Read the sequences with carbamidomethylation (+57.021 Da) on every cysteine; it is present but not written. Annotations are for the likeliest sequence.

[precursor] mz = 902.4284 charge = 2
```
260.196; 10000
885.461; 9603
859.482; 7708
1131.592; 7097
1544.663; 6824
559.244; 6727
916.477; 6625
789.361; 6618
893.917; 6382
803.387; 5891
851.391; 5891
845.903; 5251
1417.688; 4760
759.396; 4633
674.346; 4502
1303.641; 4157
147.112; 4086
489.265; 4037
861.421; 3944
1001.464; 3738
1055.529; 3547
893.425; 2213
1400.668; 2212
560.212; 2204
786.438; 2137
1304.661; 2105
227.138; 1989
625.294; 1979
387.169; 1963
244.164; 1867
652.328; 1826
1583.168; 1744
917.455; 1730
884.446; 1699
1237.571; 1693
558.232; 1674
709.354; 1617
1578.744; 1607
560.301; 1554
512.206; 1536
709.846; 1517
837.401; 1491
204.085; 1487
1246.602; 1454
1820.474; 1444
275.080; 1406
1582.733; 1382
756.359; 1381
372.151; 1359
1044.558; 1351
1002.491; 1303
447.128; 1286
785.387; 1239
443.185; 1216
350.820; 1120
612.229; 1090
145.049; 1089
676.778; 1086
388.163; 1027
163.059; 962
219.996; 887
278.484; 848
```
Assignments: 147.112 -> y1; 260.196 -> y2; 489.265 -> y5; 560.301 -> y6; 674.346 -> y7; 803.387 -> y8; 916.477 -> y9; 1044.558 -> y10; 1131.592 -> y11; 1303.641 -> y13; 652.328 -> y13^2; 1417.688 -> y14; 709.354 -> y14^2; 789.361 -> y15^2; 845.903 -> y16^2; 227.138 -> b2; 387.169 -> b3; 558.232 -> b5; 1001.464 -> b9; 1544.663 -> b15; 1400.668 -> y14-NH3; 893.425 -> precursor-H2O^2; 893.917 -> precursor-NH3^2; 275.080 -> internal CN; 372.151 -> internal ENAG; 388.163 -> internal LCN; 447.128 -> internal CNGD
Proposed peptide: (+42.01)-ALCNGDSKLENAGGDLK
P(correct): 99%
Alternative assignments: none close
Modifications: acetylation on the N-terminus
Elemental formula: C73H122N22O29S
Matched intensity: 55%
Bonds covered: 14 of 16
Protein match: GMP synthase [glutamine-hydrolyzing] (GMPS, P49915)
Location: 2-18
Observed mass: 1802.842 Da
Residues whose order the peaks leave open: G13-D15

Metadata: Sampled organism(s): Homo sapiens. Conditions of this sample: strain: NB4; material: cells; medium: RPMI-1640; method: label-free nanoLC-MS/MS, Q Exactive, Top10 HCD. The protease here was trypsin. Fragmentation | HCD.